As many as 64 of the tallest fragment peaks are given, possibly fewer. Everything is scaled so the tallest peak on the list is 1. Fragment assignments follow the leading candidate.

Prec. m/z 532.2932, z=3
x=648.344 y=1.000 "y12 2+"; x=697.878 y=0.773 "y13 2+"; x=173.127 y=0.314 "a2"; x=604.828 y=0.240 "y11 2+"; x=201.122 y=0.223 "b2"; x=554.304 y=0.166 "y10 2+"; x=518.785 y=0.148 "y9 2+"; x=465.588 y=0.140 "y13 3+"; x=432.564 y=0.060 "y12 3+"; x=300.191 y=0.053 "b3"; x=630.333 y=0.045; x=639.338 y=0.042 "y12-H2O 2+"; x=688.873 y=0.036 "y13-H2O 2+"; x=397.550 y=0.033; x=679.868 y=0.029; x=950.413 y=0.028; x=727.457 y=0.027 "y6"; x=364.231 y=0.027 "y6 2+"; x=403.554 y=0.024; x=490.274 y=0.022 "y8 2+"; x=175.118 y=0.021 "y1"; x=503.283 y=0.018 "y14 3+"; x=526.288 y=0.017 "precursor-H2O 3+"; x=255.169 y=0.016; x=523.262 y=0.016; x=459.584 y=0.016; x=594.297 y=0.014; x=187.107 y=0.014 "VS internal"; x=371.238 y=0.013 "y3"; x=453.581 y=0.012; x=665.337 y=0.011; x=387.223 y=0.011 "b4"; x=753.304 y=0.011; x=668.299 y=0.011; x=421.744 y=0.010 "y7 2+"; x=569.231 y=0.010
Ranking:
- SLVSTAGHDSIRPVR: 99%
Modifications: none
Monoisotopic mass: 1593.8587 Da
Error: -0.6 ppm
Backbone bonds with an ion: 11 of 14
Precursor neutral mass: 1593.858 Da
Peptide ends: one end was not made by the enzyme
Order taken from the database: S10-R12, P13-V14

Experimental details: Species listed for the study: Yarrowia lipolytica and Rhodotorula toruloides. Experimental condition: strain: IFO0880; material: cells; method: label-free data-dependent acquisition, Orbitrap Fusion Lumos. Digestion protease: trypsin. Acquired with HCD fragmentation.